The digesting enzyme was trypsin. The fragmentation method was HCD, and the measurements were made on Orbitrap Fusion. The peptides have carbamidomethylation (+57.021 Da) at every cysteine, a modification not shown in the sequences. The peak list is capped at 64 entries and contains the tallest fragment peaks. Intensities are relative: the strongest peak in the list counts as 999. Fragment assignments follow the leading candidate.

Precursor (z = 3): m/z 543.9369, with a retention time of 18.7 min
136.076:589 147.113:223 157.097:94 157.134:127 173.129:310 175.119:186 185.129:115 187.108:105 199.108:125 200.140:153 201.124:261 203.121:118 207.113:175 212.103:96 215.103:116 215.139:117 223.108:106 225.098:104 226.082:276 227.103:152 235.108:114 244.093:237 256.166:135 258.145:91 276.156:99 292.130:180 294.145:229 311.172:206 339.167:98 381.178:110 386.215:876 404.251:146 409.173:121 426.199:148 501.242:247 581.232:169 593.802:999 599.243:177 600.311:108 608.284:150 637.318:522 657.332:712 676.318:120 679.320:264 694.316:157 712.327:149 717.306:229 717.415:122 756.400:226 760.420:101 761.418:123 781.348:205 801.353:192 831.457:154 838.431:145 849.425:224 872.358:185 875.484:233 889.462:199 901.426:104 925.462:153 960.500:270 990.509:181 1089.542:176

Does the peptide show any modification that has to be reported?
No, none.

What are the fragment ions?
y1 +K 147.113
y2 +E 276.156
y3 +K 404.251
y6 +DQI 760.420
y7 +A 831.457
y8 +E 960.500
y9 +E 1089.542
y10++ +P 593.802
y11++ +S 637.318
b2 +EN 244.093
y2-H2O 258.145
b2-H2O 226.082
b3-H2O 339.167
b4-H2O 426.199

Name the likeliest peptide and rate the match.
ENISPEEADQIKEK
Reliability: 99%
Probably mixed in: SHTEGSLCVGVDPNR, charge 3, m/z 543.25; its peaks: y1 175.119, b2 225.098, y3 386.215, y4 501.242, b6 599.243, y5 600.311, y6 657.332, b7 712.327, y7 756.400, b8 872.358